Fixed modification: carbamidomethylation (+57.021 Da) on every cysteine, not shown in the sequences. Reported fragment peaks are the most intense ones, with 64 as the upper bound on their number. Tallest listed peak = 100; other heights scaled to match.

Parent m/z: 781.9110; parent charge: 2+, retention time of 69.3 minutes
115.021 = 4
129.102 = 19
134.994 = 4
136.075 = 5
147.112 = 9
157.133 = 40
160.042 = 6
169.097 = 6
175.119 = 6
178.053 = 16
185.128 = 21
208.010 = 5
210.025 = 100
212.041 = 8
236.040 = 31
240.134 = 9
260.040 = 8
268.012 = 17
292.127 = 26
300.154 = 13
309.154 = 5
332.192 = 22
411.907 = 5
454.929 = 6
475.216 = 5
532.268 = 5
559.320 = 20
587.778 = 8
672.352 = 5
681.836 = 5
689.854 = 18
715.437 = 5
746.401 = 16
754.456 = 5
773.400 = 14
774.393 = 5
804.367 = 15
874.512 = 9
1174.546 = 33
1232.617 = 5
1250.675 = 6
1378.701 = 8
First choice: AIEGNGFKTLAEGQK (90%)
Mods: none
Chemical formula: C68H111N19O23
Calculated monoisotopic mass: 1561.8100 Da
Precursor mass error: -1.6 ppm
Backbone bonds with an ion: 6 of 14
Protein: Probable cold-shock protein (PA0456, Q9I662)
Measured neutral mass: 1561.807 Da
Residues whose order the peaks leave open: A1-I2, E3-F7, T9-L10, A11-E12, G13-Q14
Assignments: 157.13 (a2); 332.19 (y3); 185.13 (b2); 129.10 (y1-18); 689.85 (y13(2+)); 746.40 (y7); 773.40 (prec-17(2+)); 300.15 (internal IEG); 874.51 (y8); 147.11 (y1); 1378.70 (y13); 532.27 (y5); 1232.62 (y12-17)

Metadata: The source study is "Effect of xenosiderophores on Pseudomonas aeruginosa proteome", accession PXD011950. The sample was prepared from Pseudomonas aeruginosa PAO1. Sample details: strain: PAO1; material: cell lysate; medium: iron-starvation medium. Protease: trypsin. Which instrument? Q Exactive.